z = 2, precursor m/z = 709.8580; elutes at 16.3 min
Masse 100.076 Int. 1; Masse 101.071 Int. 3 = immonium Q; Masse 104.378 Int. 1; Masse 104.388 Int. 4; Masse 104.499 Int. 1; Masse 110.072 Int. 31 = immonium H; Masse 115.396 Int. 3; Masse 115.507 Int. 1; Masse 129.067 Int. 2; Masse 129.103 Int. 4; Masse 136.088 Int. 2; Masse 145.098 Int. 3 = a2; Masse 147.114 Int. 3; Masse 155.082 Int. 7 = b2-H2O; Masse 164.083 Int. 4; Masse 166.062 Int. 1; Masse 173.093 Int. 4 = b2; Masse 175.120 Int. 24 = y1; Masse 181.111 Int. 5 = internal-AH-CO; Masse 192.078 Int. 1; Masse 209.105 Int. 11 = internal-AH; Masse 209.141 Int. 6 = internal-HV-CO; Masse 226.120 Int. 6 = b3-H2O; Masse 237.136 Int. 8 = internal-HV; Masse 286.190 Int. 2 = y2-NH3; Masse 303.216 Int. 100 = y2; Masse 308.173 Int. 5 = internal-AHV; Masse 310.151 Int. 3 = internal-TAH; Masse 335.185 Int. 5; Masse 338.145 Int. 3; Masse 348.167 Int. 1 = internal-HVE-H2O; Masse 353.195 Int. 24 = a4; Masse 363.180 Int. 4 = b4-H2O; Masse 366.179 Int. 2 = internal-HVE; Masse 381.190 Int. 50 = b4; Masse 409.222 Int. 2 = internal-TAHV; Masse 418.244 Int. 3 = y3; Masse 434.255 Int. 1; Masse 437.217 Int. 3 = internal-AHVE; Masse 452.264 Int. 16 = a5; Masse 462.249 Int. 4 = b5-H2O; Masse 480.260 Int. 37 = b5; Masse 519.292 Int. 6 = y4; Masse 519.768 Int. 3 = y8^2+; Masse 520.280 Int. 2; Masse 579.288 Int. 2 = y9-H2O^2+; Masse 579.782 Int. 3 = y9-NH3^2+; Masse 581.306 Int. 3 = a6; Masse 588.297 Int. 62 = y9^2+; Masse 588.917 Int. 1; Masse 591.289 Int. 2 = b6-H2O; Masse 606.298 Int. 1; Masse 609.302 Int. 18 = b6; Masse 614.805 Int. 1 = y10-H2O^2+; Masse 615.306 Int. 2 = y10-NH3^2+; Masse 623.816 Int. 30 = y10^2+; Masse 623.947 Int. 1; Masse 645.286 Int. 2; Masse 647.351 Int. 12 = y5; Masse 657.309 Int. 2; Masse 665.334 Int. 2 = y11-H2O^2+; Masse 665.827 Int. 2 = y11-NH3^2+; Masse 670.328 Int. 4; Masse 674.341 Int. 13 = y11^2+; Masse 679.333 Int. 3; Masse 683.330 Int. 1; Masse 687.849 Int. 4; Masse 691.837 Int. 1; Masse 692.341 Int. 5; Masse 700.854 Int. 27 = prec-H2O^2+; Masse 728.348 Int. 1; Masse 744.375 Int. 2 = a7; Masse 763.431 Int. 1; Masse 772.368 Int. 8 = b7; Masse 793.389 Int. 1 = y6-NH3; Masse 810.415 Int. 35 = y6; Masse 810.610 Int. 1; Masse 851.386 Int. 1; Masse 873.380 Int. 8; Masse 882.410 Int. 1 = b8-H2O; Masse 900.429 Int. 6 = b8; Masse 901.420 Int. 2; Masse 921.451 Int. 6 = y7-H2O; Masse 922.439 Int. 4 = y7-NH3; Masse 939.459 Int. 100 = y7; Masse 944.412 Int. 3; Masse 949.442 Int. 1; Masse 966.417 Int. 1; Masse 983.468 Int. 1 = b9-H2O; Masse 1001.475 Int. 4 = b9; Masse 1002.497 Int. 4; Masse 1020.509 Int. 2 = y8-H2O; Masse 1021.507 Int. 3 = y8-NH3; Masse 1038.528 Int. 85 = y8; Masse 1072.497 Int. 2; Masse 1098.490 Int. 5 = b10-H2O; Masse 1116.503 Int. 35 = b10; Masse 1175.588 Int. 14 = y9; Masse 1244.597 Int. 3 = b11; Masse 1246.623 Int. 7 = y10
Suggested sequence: ATAHVEYQTDKR
Estimated probability: 99%
Elemental formula: C60H95N19O21
Theoretical neutral mass: 1417.6950 Da
Precursor mass error: +4.5 ppm
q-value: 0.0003
Precursor neutral mass: 1417.701 Da
Termini: one end was not made by the enzyme
Stretches of unproven order: none

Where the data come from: Experimental condition: material: cells; genotype: wild type; treatment: electron donor: ethanol; dose: 20 mM; medium: sulfate basal medium with cobalt and vitamin B12; time: mid-exponential phase. Proteolysis was carried out with trypsin. Run on Orbitrap Exploris 480, fragmented with HCD.